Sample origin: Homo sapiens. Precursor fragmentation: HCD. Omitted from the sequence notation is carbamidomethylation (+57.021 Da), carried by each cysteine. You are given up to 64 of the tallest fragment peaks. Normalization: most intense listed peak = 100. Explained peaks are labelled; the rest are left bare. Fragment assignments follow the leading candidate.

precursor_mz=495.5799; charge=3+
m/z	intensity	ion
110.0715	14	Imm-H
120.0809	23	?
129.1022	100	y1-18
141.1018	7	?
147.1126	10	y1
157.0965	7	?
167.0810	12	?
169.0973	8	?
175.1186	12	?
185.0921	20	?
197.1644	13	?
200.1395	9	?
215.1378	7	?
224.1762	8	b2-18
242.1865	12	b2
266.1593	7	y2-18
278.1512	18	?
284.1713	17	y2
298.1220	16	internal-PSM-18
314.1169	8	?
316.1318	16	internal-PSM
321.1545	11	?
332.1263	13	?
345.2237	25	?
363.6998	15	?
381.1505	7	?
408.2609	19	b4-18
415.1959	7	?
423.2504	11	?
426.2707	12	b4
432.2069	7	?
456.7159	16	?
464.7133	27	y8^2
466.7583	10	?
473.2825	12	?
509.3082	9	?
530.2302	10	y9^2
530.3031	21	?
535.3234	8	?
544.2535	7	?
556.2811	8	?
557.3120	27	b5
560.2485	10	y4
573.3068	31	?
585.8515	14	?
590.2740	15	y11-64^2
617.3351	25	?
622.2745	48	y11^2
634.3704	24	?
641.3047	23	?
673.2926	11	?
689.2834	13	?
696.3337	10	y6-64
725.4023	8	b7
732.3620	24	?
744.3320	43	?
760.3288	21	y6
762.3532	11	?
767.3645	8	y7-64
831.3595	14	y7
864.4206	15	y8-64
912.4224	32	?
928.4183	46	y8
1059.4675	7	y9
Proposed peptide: KLPSMPAAEEM(ox)HK [98%]
Modifications: oxidation on M11
Elemental formula: C63H105N17O20S2
From protein: Protein ITPRID2 (ITPRID2, P28290)
Position in protein: 1200-1212
Observed mass: 1483.718 Da